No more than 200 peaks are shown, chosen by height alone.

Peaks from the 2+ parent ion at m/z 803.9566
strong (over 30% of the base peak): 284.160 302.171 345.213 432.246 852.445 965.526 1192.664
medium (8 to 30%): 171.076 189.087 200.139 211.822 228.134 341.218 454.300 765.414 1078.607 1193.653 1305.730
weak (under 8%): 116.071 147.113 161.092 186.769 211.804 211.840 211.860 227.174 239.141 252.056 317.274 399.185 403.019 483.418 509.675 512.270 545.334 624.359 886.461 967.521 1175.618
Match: STLLNLISGYISPTK 0.99
Elemental formula: C73H123N17O23
Calculated monoisotopic mass: 1605.8978 Da
Precursor mass error: +0.5 ppm
Explained intensity: 83%
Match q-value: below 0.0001
Protein match: ABC transporter ATP-binding protein YtrE (ytrE, O34392)
Precursor neutral mass: 1605.899 Da
Peak identities:
mz,ion
284.160,b(3)-18
852.445,y(8)
345.213,y(3)
965.526,y(9)
432.246,y(4)
302.171,b(3)
1192.664,y(11)
228.134,internal LN
341.218,internal LLN
200.139,internal LN-28
765.414,y(7)
1078.607,y(10)
189.087,b(2)
171.076,b(2)-18
1305.730,y(12)
454.300,internal LLNL
545.334,y(5)
512.270,b(5)-17
147.113,y(1)
227.174,internal LL
1175.618,y(11)-17
161.092,a(2)

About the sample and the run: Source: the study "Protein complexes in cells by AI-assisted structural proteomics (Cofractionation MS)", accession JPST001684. Sample organism: Bacillus subtilis subsp. subtilis str. 168. Sample details: strain: 168. For digestion, trypsin was used. Recorded on Q Exactive.